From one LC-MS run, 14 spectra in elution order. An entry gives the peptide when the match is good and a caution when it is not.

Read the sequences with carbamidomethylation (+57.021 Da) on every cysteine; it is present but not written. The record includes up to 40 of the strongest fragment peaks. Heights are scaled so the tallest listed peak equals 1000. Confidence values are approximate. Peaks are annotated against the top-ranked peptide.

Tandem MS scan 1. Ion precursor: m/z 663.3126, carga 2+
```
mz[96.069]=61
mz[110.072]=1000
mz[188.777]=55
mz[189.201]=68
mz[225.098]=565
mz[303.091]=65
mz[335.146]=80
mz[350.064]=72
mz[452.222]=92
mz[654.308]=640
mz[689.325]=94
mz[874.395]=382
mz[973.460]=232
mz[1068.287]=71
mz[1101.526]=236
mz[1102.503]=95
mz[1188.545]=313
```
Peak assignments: no ion series assigned
Proposed peptide: unidentified

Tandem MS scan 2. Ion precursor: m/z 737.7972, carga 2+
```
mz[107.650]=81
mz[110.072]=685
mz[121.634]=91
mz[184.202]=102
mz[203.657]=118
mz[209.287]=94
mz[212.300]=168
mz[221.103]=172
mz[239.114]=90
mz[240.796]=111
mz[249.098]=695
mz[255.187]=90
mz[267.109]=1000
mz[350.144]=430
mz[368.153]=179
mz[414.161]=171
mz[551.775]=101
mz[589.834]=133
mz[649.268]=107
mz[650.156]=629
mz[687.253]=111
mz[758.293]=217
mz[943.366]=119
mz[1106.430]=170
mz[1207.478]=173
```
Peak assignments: no ion series assigned
Proposed peptide: no reliable match

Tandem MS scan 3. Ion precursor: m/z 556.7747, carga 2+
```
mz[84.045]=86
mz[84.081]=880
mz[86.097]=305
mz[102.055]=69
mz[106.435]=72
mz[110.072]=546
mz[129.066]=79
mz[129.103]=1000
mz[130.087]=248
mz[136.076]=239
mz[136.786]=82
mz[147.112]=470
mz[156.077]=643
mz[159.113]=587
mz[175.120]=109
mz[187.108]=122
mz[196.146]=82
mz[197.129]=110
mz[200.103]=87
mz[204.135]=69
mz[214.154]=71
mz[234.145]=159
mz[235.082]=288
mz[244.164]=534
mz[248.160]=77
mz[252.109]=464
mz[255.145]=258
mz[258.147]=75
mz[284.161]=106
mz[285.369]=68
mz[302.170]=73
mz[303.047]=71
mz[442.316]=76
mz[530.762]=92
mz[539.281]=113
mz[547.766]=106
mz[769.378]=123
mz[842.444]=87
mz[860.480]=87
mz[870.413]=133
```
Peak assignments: no ion series assigned
Proposed peptide: not identified

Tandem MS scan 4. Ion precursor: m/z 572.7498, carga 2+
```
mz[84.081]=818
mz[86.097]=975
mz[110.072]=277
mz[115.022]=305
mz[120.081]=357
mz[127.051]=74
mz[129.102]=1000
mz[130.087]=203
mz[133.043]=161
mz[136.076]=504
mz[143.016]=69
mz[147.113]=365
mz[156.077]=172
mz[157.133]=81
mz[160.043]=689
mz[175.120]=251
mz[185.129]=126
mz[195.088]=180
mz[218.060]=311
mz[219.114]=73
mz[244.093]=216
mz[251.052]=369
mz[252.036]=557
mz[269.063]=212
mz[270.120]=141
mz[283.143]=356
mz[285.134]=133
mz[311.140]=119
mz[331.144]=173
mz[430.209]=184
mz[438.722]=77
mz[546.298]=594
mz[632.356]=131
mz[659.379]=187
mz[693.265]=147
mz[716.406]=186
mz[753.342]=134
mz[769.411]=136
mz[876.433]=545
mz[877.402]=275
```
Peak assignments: no ion series assigned
Proposed peptide: none found

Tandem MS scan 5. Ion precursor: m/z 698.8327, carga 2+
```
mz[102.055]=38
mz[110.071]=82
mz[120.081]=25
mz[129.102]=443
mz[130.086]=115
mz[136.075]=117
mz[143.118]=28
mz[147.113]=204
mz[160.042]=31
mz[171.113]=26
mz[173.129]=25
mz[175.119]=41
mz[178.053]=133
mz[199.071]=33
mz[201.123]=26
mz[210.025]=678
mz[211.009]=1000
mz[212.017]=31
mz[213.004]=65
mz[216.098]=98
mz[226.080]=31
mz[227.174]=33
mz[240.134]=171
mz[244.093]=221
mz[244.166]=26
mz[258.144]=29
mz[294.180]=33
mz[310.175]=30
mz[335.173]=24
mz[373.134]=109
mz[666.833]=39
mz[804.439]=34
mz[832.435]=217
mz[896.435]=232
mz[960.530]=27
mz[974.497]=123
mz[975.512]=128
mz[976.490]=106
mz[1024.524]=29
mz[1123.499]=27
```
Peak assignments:
ion	m/z
y_1-H2O	129.102
y_7	896.435
b_2	244.093
y_7-CH4SO	832.435
y_1	147.113
y_1-NH3	130.086
b_3	373.134
a_2	216.098
prec-CH4SO²⁺	666.833
E immonium	102.055
y_2	294.180
b_2-H2O	226.080
y_8	1024.524
y_8-CH4SO	960.530
F immonium	120.081
Proposed peptide: NEEKPVQM[+15.9949]MFK
Assignment confidence: toss-up
Could also be: NEEKPVQMM[+15.9949]FK, long shot

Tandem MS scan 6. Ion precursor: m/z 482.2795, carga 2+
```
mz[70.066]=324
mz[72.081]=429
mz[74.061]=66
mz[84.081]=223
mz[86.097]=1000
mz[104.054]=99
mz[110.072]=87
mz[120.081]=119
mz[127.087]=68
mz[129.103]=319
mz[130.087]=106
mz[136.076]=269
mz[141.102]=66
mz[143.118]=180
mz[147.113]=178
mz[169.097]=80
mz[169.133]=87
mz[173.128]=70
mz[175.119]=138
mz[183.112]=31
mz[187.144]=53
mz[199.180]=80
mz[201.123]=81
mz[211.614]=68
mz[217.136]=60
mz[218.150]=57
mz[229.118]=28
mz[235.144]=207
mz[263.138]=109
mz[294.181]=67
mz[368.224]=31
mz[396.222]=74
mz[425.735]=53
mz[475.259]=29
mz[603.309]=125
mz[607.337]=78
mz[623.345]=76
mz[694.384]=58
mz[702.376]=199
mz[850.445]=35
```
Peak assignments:
ion	m/z
L/I immonium	86.097
y_1-H2O	129.103
K-NH3 immonium	84.081
y_1	147.113
F immonium	120.081
y_1-NH3	130.087
a_2	201.123
y_2	218.150
y_7²⁺	425.735
y_6²⁺	368.224
b_2	229.118
Proposed peptide: IDKFELAK
Assignment confidence: very likely

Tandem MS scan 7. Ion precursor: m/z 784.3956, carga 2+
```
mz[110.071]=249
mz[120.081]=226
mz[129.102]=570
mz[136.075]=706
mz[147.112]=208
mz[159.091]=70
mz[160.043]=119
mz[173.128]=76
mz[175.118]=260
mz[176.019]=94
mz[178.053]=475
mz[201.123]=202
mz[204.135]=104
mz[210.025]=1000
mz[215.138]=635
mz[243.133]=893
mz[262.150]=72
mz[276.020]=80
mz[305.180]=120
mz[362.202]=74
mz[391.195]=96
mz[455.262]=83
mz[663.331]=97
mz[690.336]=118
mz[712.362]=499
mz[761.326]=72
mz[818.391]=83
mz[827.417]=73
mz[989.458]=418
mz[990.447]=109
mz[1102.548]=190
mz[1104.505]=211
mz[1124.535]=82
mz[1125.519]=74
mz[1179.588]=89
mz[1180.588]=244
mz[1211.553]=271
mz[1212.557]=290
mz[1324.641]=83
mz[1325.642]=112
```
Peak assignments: no ion series assigned
Proposed peptide: no confident match

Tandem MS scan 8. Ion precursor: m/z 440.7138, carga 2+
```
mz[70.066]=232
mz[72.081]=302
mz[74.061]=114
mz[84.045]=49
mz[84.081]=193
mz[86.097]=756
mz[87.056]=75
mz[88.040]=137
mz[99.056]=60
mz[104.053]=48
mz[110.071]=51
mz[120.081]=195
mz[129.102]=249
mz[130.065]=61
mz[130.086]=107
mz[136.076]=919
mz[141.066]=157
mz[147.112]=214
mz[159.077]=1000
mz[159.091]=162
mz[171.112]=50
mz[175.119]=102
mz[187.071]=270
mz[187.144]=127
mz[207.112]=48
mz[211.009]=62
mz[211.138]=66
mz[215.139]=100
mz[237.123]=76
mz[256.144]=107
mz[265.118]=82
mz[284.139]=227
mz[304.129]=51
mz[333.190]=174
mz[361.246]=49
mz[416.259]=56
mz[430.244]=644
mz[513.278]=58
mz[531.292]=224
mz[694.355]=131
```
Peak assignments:
ion	m/z
a_2	159.077
Y immonium	136.076
y_3	430.244
b_2	187.071
y_1-H2O	129.102
P immonium	70.066
internal PW	284.139
y_4	531.292
y_1	147.112
K-NH3 immonium	84.081
y_2	333.190
W immonium	159.091
a_1	88.040
y_5	694.355
T immonium	74.061
y_1-NH3	130.086
internal PW-CO	256.144
internal YT	265.118
internal YT-CO	237.123
y_4-H2O	513.278
Proposed peptide: DAYTPWK
Assignment confidence: very likely

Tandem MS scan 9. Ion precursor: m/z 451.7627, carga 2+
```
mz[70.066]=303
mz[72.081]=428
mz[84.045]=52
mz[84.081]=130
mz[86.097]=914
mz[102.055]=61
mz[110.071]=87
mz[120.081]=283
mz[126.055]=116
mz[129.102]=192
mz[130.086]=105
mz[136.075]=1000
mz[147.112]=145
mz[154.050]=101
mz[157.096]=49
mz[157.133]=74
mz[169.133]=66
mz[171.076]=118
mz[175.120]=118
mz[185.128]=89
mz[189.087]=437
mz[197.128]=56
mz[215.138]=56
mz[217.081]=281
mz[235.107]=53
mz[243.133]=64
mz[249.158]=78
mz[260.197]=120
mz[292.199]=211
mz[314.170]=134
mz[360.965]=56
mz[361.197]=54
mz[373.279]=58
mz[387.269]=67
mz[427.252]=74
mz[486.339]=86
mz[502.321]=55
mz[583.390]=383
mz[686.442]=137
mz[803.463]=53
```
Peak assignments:
ion	m/z
L/I immonium	86.097
a_2	189.087
b_2	217.081
y_1-H2O	129.102
y_1	147.112
y_6	686.442
internal EAL	314.170
K-NH3 immonium	84.081
y_2	260.197
y_1-NH3	130.086
internal ALEI	427.252
E immonium	102.055
y_3	373.279
y_4	502.321
E-H2O immonium	84.045
Proposed peptide: SEALEILK
Assignment confidence: toss-up
Could also be: SEAIEILK, toss-up; TDLALELK, long shot

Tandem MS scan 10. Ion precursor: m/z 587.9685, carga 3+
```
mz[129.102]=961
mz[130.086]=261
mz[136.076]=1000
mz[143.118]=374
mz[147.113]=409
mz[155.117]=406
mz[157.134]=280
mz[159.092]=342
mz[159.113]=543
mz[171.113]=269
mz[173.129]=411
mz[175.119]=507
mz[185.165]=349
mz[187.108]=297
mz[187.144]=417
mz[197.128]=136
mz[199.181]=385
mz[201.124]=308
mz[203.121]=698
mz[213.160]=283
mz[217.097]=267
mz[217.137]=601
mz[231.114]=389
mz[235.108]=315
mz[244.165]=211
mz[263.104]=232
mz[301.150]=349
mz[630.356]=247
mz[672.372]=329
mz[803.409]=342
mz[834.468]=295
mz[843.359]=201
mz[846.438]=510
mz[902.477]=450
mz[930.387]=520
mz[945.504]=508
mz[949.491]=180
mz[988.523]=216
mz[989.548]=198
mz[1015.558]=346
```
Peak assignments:
ion	m/z
y_1-H2O	129.102
y_8	902.477
y_1	147.113
y_9	1015.558
y_7	803.409
y_6	672.372
a_2	235.108
y_1-NH3	130.086
b_2	263.104
y_2	244.165
Proposed peptide: FDENAAVIVMADKNPK
Assignment confidence: very likely

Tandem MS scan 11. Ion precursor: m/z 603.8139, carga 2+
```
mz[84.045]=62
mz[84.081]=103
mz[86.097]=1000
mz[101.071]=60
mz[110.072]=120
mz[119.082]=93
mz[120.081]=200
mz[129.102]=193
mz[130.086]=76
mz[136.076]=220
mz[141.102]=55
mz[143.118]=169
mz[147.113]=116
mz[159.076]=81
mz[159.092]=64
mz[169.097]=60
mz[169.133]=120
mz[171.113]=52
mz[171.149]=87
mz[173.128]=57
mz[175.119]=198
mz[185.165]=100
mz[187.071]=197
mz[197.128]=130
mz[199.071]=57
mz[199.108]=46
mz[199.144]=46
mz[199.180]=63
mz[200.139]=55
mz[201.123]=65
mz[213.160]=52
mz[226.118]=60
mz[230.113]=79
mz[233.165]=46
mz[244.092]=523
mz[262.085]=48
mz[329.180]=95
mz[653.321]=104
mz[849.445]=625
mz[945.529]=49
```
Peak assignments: no ion series assigned
Proposed peptide: none found

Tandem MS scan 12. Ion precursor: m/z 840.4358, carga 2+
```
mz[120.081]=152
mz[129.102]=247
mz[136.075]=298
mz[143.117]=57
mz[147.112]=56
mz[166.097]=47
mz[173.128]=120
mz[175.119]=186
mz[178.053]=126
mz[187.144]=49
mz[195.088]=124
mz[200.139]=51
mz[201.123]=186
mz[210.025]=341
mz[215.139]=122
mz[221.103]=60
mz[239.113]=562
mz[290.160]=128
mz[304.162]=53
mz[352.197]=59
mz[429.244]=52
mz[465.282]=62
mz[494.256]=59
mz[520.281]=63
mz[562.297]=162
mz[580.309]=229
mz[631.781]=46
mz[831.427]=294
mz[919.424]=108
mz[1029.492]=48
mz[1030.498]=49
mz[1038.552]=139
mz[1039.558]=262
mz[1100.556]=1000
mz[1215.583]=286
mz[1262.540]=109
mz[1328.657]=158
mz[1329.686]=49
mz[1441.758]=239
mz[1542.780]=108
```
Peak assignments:
ion	m/z
b_2	239.113
Y immonium	136.075
prec-H2O²⁺	831.427
y_10	1215.583
y_1-H2O	129.102
y_12	1441.758
y_11	1328.657
F immonium	120.081
y_13	1542.780
b_4	465.282
b_2-H2O	221.103
b_3	352.197
y_1	147.112
Proposed peptide: HTLISLNITDDYFK
Assignment confidence: very likely

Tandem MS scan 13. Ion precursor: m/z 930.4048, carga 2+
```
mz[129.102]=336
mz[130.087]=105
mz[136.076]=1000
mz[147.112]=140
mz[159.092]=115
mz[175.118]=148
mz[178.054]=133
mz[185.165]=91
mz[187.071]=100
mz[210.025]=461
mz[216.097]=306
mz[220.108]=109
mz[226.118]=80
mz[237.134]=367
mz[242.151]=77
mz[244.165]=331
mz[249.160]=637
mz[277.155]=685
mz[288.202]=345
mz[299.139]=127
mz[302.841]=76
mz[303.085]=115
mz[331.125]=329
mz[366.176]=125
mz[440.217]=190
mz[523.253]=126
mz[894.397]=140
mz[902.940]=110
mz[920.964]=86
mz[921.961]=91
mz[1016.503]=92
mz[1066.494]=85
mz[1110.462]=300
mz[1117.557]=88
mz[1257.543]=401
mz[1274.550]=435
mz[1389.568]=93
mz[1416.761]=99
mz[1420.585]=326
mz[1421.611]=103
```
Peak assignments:
ion	m/z
Y immonium	136.076
b_2	277.155
a_2	249.160
y_12	1257.543
y_1-H2O	129.102
y_13	1420.585
y_11	1110.462
b_3	440.217
y_1	147.112
y_9	894.397
y_5	523.253
y_1-NH3	130.087
internal EG	187.071
Proposed peptide: YLYYFSEGNEAFGGDK
Assignment confidence: very likely

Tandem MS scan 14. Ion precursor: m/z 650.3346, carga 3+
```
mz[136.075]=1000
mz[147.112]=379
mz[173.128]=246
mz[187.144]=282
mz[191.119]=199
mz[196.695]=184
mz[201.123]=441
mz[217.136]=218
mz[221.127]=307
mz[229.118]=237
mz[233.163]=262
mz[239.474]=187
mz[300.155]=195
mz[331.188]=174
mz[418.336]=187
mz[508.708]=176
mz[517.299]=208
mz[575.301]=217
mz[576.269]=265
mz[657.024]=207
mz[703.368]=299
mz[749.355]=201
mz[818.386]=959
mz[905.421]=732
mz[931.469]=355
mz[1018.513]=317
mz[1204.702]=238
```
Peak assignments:
ion	m/z
y_8	818.386
b_8	905.421
internal DI-CO	201.123
y_1	147.112
y_9	931.469
b_9	1018.513
y_7	703.368
b_5	576.269
internal DI	229.118
y_5	517.299
internal IDA	300.155
Proposed peptide: ADKNFLTDIIDADLAEGK
Assignment confidence: very likely

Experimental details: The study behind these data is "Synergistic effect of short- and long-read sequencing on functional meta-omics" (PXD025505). Recorded for this sample: organism: human gut metagenome; material: feces; clinical group: healthy; extract: protein fraction from sequential DNA/RNA/protein extraction, in-gel tryptic digest. The protein sample was treated with trypsin for digestion. Spectra from Q Exactive HF.